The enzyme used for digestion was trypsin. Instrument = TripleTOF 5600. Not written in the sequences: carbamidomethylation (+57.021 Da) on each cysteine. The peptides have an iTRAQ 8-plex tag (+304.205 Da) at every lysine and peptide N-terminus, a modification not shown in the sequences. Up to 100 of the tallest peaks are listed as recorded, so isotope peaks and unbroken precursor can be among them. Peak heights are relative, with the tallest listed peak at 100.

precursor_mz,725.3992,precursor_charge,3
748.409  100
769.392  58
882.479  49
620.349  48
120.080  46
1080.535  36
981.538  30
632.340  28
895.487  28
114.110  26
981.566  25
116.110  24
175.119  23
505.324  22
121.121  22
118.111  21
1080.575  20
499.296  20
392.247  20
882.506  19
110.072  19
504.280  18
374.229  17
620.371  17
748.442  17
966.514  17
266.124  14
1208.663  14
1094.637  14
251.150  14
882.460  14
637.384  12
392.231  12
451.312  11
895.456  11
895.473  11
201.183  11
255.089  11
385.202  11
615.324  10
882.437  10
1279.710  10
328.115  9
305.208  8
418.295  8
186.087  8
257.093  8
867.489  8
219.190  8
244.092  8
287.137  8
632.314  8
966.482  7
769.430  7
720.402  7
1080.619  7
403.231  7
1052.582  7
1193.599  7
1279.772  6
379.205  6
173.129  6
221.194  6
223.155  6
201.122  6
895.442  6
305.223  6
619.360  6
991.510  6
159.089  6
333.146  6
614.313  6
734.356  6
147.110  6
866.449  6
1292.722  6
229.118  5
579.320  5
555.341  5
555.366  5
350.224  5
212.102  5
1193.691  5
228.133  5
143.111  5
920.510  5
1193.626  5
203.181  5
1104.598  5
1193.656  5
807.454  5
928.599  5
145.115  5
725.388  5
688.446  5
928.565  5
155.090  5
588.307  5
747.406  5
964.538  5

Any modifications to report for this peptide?
Nope.

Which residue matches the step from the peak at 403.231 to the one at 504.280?
Here the gap is 101.049, a match for threonine (T) with its residue mass of 101.048.

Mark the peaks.
imm(H)	110.07
tag reporter	114.11
tag reporter	116.11
tag reporter	118.11
tag reporter	121.12
int(TV-CO)	173.13
y1	175.12
int(AN)	186.09
int(TV)	201.12
int(LH-CO)	223.16
int(NL)	228.13
int(ID)	229.12
int(DQ)	244.09
int(LH)	251.15
int(HQ)	266.12
y2-NH3	287.14
y6++	385.20
b1	392.25
y3	403.23
y4	504.28
b2	505.32
b3	620.35
y5	632.34
b4	748.41
y6	769.39
a5	867.49
y7	882.48
b5	895.49
y8-NH3	964.54
b6	966.51
y8	981.54
b7	1080.58
y9	1094.64
b8	1193.66
y10	1208.66
y11	1279.71
b9	1292.72

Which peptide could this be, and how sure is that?
SIDQFANLVLHQTVER, secure

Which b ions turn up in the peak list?
b1, b2, b3, b4, b5, b6, b7, b8 and b9.

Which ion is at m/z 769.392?
Ion: y6. m/z: 769.392. Corresponds to the last 6 residues (HQTVER), charge 1+.